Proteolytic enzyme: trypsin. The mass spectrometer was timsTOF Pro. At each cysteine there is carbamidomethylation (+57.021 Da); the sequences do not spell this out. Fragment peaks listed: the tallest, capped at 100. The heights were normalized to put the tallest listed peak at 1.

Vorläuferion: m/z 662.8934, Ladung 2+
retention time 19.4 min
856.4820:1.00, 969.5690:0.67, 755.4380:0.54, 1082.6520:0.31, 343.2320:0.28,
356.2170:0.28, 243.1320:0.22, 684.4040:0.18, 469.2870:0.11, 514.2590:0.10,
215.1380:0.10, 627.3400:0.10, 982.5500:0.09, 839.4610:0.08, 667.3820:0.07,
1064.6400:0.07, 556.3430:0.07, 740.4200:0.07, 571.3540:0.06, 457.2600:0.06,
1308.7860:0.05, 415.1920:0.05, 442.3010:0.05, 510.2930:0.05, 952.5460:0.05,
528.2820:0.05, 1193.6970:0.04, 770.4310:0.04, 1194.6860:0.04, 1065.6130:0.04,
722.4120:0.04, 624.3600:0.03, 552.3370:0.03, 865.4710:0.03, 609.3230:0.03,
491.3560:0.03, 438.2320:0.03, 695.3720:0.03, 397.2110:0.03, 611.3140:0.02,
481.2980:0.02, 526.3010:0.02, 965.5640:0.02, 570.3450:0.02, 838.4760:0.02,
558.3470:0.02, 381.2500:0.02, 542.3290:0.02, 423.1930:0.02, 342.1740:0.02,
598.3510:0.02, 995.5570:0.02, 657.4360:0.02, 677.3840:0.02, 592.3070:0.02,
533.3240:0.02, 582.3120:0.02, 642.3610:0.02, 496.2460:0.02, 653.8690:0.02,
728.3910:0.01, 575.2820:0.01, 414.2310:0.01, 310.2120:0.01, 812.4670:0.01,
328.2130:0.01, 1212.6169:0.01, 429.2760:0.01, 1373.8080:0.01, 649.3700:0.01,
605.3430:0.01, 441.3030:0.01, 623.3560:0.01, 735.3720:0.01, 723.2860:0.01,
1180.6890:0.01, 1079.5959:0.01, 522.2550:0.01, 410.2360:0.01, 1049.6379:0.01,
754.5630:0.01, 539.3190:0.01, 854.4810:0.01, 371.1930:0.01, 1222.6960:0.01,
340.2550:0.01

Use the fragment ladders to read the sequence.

The precursor appears at m/z 662.8934 with charge 2+; its neutral mass is 1323.772 Da.

y ladder from the C-terminus, baseline water + proton = 19.018:
y? 343.2320: +324.2142 = an unresolved gap
y? 442.3010: +99.0690 = V
y? 556.3430: +114.0420 = N
y? 684.4040: +128.0610 = Q
y? 755.4380: +71.0340 = A
y? 856.4820: +101.0440 = T
y? 969.5690: +113.0870 = L/I
y? 1082.6520: +113.0830 = L/I
The gap from the last y ion to the whole peptide (MH+) is 242.13, which corresponds to a mass that would fit E + L/I, or K + N

b series, N-terminal residue first, counted from a proton (1.007):
b2 243.1320: +242.1247 = a mass that would fit E + L/I, or K + N
b3 356.2170: +113.0850 = L/I
b5 570.3450: +214.1280 = a mass that would fit L/I + T
b? 982.5500: +412.2050 = an unresolved gap
b? 1079.5959: +97.0459 = P
What is left from the last b ion to MH+ less water: 227.17 = a mass that would fit K + V

What the steps support is [242.1247]LLTAQNVP[227.17]; they leave the rest open. Leu and Ile weigh the same, so both are written L.

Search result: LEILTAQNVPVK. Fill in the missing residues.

242.1247 = LE (calculated 242.127)
227.17 = VK (calculated 227.163)
The peptide's calculated mass is 1323.776 Da.

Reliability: very high
Assigned peaks: 215.1380 -> a2; 243.1320 -> b2; 342.1740 -> int. QNV; 343.2320 -> y3; 356.2170 -> b3; 410.2360 -> int. NVPV; 414.2310 -> int. LTAQ; 415.1920 -> int. TAQN; 442.3010 -> y4; 457.2600 -> int. EILT; 539.3190 -> y5-NH3; 552.3370 -> b5-H2O; 556.3430 -> y5; 570.3450 -> b5; 667.3820 -> y6-NH3; 684.4040 -> y6; 755.4380 -> y7; 838.4760 -> y8-H2O; 839.4610 -> y8-NH3; 856.4820 -> y8; 865.4710 -> b8-H2O; 952.5460 -> y9-NH3; 969.5690 -> y9; 982.5500 -> b9; 1064.6400 -> y10-H2O; 1079.5959 -> b10; 1082.6520 -> y10; 1193.6970 -> y11-H2O